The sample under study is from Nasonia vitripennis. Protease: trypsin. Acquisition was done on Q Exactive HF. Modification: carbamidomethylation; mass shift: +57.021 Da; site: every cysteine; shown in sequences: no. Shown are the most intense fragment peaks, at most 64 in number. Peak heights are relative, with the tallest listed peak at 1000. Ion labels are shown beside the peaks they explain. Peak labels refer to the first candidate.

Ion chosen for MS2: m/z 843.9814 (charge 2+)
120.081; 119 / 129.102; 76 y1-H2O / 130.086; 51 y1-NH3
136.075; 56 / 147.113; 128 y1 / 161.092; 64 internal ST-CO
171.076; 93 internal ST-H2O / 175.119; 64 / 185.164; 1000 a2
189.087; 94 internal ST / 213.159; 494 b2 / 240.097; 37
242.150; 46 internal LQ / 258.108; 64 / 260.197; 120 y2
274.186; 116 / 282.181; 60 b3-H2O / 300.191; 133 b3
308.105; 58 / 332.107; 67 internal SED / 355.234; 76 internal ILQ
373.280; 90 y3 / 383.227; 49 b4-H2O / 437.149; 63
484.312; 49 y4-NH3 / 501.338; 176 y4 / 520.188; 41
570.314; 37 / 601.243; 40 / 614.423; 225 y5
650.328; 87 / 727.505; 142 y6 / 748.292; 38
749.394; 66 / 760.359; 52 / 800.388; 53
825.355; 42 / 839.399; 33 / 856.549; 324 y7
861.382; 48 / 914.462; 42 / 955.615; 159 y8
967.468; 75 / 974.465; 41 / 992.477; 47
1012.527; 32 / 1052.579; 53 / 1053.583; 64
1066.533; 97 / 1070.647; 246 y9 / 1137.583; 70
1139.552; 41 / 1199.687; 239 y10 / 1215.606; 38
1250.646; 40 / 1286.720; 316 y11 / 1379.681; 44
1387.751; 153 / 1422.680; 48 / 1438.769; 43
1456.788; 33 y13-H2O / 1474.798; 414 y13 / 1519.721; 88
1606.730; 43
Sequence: LVSTSEDVEILQIIK 0.99
Chemical formula: C75H131N17O26; Calculated monoisotopic mass: 1685.9451 Da; Share of listed intensity explained: 70%; Bonds covered: 13 of 14; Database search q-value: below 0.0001; From protein: Uncharacterized protein (100120779, A0A7M7G992); Position in protein: 121-135; Precursor neutral mass: 1685.948 Da